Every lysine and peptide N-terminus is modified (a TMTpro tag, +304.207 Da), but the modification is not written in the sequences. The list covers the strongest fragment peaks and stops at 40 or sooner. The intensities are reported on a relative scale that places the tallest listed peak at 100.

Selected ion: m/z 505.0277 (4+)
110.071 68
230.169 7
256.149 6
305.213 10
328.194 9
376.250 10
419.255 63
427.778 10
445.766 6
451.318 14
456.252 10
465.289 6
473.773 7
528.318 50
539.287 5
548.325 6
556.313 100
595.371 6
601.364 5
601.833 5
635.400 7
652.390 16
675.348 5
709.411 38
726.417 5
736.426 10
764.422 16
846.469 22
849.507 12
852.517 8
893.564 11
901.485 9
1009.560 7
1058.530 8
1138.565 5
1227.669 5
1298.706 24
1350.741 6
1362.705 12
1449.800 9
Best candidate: NHVAGQM(ox)LHGGGSK
Chance of being right: 0.99
Modified residues: oxidation on M7
Elemental formula: C73[13C]14H143N23[15N]4O25S
Calculated mass: 2016.0820 Da
Precursor error: -0.2 ppm
Share of listed intensity explained: 73%
Organism: Mus musculus
Neutral mass: 2016.082 Da
Fragment matches:
* 556.313 = b2
* 110.071 = immonium H
* 419.255 = b1
* 528.318 = a2
* 709.411 = y5
* 1298.706 = y11-CH4SO
* 846.469 = y6
* 652.390 = y4
* 451.318 = y1
* 1362.705 = y11
* 305.213 = intact tag
* 456.252 = b6++
* 328.194 = b3++
* 1058.530 = b7
* 595.371 = y3
* 1227.669 = y10-CH4SO
* 539.287 = b2-NH3
* 726.417 = b4

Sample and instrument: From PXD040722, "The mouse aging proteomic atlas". The biological material was derived from Mus musculus. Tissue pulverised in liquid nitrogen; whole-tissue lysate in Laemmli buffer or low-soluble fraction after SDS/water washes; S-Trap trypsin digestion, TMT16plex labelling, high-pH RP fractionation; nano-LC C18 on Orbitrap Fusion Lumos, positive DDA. Conditions of this sample: strain: C57BL/6J; genotype: wild type; mixed in run: ages 6, 15, 24 and 30 months. The digesting enzyme was trypsin. The data come from Orbitrap Fusion Lumos.